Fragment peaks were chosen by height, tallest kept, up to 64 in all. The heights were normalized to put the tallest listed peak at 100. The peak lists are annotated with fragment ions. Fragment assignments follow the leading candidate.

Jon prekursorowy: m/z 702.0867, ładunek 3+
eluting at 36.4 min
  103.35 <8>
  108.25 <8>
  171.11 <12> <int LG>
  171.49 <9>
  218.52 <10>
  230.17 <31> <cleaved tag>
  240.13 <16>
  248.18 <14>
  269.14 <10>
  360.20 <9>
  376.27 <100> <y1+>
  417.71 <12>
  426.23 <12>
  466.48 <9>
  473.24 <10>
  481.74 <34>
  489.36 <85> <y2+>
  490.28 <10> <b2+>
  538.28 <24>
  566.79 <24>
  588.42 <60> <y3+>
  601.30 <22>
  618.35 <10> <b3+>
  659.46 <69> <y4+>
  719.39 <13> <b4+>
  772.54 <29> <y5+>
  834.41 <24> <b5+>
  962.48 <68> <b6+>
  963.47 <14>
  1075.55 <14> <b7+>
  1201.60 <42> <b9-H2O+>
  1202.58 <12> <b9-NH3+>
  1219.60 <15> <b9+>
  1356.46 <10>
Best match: (+229.16)-IM(+15.99)QTDQLGSLLAVLK(+229.16), secure, 99%
Mods: a TMT 6/10/11-plex tag on the N-terminus, oxidation on M2 and a TMT 6/10/11-plex tag on K15; Chemical formula: C88[13C]8H168N20[15N]2O27S; Monoisotopic mass: 2103.2379 Da; Backbone bonds with an ion: 12 of 14; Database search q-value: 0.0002; Taxon: Gallus gallus

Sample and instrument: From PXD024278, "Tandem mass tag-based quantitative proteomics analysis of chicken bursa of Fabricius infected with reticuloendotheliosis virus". The sample analysed here came from Gallus gallus. The sample: strain: specific-pathogen-free chicken; material: bursa of Fabricius; fraction: 5. Protease used: trypsin. Tandem mass spectra were obtained on Q Exactive Plus by means of HCD fragmentation.